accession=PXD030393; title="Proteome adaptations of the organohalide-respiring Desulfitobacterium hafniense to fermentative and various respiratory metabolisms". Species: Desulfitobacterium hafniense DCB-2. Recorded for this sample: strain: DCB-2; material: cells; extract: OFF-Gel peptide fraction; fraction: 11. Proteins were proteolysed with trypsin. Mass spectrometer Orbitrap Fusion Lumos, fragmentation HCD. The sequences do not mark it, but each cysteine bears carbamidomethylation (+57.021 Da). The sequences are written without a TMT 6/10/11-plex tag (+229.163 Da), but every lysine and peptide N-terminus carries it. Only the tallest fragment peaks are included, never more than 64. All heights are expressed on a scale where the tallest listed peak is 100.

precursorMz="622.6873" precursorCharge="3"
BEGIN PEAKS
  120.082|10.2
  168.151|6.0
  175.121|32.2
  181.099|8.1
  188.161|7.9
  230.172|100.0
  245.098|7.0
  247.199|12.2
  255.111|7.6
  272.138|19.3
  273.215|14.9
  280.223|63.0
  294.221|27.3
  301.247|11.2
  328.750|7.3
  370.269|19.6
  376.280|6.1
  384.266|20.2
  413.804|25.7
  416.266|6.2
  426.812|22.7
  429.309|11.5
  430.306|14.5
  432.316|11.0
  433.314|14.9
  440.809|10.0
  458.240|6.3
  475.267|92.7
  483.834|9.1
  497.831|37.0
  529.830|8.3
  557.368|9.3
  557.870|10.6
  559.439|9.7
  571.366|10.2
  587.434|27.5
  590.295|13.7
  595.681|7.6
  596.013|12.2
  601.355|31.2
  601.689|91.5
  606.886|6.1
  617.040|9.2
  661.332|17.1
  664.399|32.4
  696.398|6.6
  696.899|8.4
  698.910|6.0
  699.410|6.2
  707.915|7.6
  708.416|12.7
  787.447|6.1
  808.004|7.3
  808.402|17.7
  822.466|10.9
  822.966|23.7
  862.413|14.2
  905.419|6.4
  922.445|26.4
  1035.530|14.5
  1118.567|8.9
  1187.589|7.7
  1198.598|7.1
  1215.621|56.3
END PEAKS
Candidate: KPM[Oxidation]INFADSVNR
Confidence: 99%
Modifications: oxidation on M3
Chemical formula: C76[13C]8H138N20[15N]2O23S
Calculated monoisotopic mass: 1865.0235 Da
Precursor mass error: +8.9 ppm
Matched intensity: 46%
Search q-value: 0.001
From protein: Uncharacterized protein (Dhaf_3990, B8FSY7)
Protein positions: 21-32
Organism: Desulfitobacterium hafniense
Measured neutral mass: 1865.040 Da
Residues the ladder does not order: P2-M3, S9-N11
Peaks accounted for:
  175.121 y1+
  475.267 y4+
  590.295 y5+
  661.332 y6+
  808.402 y7+
  922.445 y8+
  1035.530 y9+
  587.434 b1+
  294.221 b1++
  416.266 b3++
  529.830 b5++
  696.398 b8++
  272.138 y2-NH3+
  458.240 y4-NH3+
  905.419 y8-NH3+
  1118.567 y10-CH4SO+
  1215.621 y11-CH4SO+
  559.439 a1+
  601.355 p-CH4SO+++
  120.082 immonium F
  230.172 cleaved tag
  696.899 b8++ M+1